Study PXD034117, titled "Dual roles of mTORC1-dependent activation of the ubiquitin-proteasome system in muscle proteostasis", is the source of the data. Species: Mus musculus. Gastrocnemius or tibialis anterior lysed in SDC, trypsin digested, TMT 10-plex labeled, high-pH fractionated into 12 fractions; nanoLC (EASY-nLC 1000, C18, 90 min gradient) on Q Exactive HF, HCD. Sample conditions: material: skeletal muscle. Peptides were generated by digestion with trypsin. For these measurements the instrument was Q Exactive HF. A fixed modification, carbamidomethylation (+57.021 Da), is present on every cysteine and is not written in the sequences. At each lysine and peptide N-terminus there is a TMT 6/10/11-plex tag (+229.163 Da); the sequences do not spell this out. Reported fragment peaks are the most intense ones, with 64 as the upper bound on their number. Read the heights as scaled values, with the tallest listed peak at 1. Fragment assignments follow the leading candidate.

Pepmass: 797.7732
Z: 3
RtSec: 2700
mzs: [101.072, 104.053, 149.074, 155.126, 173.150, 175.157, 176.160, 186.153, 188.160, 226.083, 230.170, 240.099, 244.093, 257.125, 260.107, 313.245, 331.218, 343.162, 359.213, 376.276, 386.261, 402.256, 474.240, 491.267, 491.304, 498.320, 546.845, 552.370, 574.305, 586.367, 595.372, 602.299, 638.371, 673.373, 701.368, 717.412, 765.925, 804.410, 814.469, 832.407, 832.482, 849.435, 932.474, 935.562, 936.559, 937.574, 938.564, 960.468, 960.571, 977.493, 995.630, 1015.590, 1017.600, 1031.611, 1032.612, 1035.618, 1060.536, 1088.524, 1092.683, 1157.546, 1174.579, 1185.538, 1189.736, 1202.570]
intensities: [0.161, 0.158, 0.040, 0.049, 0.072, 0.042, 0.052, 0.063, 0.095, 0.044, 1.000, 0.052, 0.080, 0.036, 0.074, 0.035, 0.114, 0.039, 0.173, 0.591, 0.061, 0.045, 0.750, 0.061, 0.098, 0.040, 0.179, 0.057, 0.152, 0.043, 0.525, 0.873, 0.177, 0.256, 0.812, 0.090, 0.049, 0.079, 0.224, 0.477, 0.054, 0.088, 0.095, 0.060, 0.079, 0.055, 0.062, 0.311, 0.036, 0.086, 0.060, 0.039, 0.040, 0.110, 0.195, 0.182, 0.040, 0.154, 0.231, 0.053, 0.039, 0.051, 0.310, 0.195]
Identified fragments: y1 +K (376.276); y2 +D (491.304); y3 +F (638.371); y4 +K (995.630); y4^2 (498.320); y5 +P (1092.683); y5^2 (546.845); y6 +P (1189.736); y6^2 (595.372); b1 +E (359.213); b2 +D (474.240); b3 +Q (602.299); b4 +V (701.368); b5 +M (832.407); b6 +Q (960.468); b7 +Q (1088.524); b8 +N (1202.570); y6-H2O^2 (586.367); b8-NH3 (1185.538); a1 (331.218); a3 (574.305); a4 (673.373); a5 (804.410); a6 (932.474); a7 (1060.536); a8 (1174.579); DQ internal (244.093); QQ internal (257.125); MQ internal (260.107); DQV internal (343.162); PPK internal (552.370); PKFD internal (717.412); PPKFD internal (814.469); Imm-Q (101.072); Imm-M (104.053); cleaved tag (230.170)
Proposed peptide: EDQVMQQNPPKFDK
Reliability: firm
Other contenders: none
PTMs: only the fixed ones; Formula: C97[13C]12H174N23[15N]3O31S; Precursor error: +4.4 ppm; Backbone bonds with an ion: 13 of 13; Order not shown by the fragments: none